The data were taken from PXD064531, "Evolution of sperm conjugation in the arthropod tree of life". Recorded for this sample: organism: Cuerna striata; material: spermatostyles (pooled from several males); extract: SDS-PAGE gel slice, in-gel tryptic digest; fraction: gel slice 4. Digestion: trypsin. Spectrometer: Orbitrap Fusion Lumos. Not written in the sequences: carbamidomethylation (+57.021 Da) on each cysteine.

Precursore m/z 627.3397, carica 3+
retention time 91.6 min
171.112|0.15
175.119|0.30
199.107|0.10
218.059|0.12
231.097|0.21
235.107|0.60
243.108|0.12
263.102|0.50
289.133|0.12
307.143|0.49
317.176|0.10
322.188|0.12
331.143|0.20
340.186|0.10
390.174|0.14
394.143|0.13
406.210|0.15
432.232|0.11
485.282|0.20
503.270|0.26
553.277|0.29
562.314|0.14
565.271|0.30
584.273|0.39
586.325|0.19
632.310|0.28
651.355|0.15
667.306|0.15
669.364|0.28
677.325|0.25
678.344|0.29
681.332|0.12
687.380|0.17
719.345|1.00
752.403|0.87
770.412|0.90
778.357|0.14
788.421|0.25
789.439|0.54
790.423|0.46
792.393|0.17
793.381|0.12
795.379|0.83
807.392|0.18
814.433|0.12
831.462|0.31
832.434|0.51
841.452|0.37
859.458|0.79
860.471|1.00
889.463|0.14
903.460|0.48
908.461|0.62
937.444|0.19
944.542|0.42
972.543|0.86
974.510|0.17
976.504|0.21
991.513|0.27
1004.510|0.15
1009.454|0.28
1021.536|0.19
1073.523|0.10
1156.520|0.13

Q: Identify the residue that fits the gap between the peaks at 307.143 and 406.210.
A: Observed 99.067, residue mass 99.068, matched to valine (V).

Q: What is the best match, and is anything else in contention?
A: RGISATTTALLNQFVCK
Match confidence: secure, 99%

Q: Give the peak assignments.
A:
y2-18: 289.133
y2: 307.143
int NQF: 390.174
y3: 406.210
b5: 485.282
y4: 553.277
b6: 586.325
b7-18: 669.364
y5: 681.332
b7: 687.380
b8-18: 770.412
y6-17: 778.357
b8: 788.421
y6: 795.379
a9: 831.462
b9-18: 841.452
b9: 859.458
y7: 908.461
a10: 944.542
b10: 972.543
y8-17: 1004.510
y8: 1021.536

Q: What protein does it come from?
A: Cytosol aminopeptidase (g.22071, A0A1B6F9Z0, Cuerna arida), residues 479 to 495; the same sequence is also encoded elsewhere (other genes: 1).